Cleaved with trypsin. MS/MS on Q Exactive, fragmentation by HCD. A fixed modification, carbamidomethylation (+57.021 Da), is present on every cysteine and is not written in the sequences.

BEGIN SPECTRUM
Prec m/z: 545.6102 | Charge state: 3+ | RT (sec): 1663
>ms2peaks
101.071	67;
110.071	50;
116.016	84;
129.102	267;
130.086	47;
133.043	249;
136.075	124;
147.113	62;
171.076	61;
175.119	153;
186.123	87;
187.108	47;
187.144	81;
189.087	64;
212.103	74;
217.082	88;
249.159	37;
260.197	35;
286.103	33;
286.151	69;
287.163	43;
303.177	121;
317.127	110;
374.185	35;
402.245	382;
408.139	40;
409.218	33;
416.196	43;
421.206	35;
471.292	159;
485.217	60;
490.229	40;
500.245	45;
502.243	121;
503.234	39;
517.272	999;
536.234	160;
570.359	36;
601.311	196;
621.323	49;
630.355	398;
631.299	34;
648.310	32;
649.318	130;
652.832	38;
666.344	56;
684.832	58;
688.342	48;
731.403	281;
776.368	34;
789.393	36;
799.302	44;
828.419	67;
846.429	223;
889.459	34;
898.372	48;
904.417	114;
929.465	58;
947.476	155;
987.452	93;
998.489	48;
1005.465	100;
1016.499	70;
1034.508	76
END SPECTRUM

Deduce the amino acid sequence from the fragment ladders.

The neutral mass calculated from the precursor m/z 545.6102 and charge 3+ is 1633.809 Da.

Reading from the C-terminal end, the y series starts at water plus a proton (19.018):
y1 175.119: +156.101 = R
y2 303.177: +128.058 = Q
y3 402.245: +99.068 = V
y4 517.272: +115.027 = D
y5 630.355: +113.083 = L/I
y6 731.403: +101.048 = T
y7 846.429: +115.026 = D
y8 947.476: +101.047 = T
y9 1034.508: +87.032 = S
MH+ exceeds the last y ion by 600.31, corresponding to a gap, left open

b ladder (N-terminus first), start = proton (1.007):
b2 186.123: +185.116 = a gap (could be G + K, in either order)
b4 374.185: +188.062 = a gap (could be G + M, or S + T, in either order)
b5 502.243: +128.058 = Q
b6 601.311: +99.068 = V
b7 688.342: +87.031 = S
b8 789.393: +101.051 = T
b9 904.417: +115.024 = D
b10 1005.465: +101.048 = T

That gives [185.116][188.062]QVSTDTLDVQR; these steps do not settle the rest. L = Leu or Ile.

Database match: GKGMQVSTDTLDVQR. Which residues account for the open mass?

The gap of 185.116 is GK, calculated 185.116.
The gap of 188.062 is GM, calculated 188.062.
The peptide's calculated mass is 1633.809 Da.

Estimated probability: 98%
Peaks accounted for: 517.272: y4; 630.355: y5; 402.245: y3; 731.403: y6; 846.429: y7; 601.311: b6; 947.476: y8; 175.119: y1; 303.177: y2; 502.243: b5; 904.417: b9; 317.127: internal GMQ; 1005.465: b10; 987.452: b10-H2O; 217.082: internal TD; 186.123: b2; 1034.508: y9; 1016.499: y9-H2O; 286.151: y2-NH3; 828.419: y7-H2O; 101.071: imm Q; 189.087: internal ST; 171.076: internal ST-H2O; 485.217: b5-NH3; 929.465: y8-H2O; 688.342: b7; 187.108: internal VS; 500.245: y4-NH3; 416.196: internal GMQV; 503.234: b10^2+; 789.393: b8; 374.185: b4